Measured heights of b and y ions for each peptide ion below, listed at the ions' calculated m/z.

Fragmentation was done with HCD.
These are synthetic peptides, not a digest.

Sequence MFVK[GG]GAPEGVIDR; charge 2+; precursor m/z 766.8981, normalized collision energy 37
175.119   280 <y1>
279.116   330 <b2>
290.146   40 <y2>
378.185   30 <b3>
393.211   10 <y7(2+)>
403.230   50 <y3>
559.320   230 <y5>
578.309   40 <y10(2+)>
688.362   40 <y6>
748.381   10 <b6>
785.415   660 <y7>
856.452   160 <y8>
913.474   1000 <y9>
1155.612   290 <y10>
1254.680   100 <y11>

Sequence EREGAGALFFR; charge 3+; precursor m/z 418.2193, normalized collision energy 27
175.119   100 <y1>
235.132   60 <y3(2+)>
286.151   20 <b2>
291.674   70 <y4(2+)>
322.187   260 <y2>
336.159   20 <b7(2+)>
469.256   1000 <y3>
472.215   60 <b4>
543.252   80 <b5>
582.340   360 <y4>
600.274   330 <b6>
653.377   30 <y5>
671.311   580 <b7>
710.398   60 <y6>
784.395   80 <b8>

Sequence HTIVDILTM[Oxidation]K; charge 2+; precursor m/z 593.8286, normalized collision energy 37
147.113   366 <y1>
239.114   1000 <b2>
294.148   415 <y2>
352.198   146 <b3>
395.196   390 <y3>
447.258   24 <b8(2+)>
451.266   98 <b4>
508.280   171 <y4>
566.293   463 <b5>
621.364   98 <y5>
679.377   415 <b6>
736.391   49 <y6>
792.461   98 <b7>
835.459   73 <y7>
893.509   24 <b8>
948.543   73 <y8>
1049.591   49 <y9>

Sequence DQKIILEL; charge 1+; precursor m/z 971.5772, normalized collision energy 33
244.093   390 <b2>
372.188   320 <b3>
485.272   1000 <b4>
598.356   490 <b5>
600.397   20 <y5>
711.440   130 <b6>
728.492   40 <y6>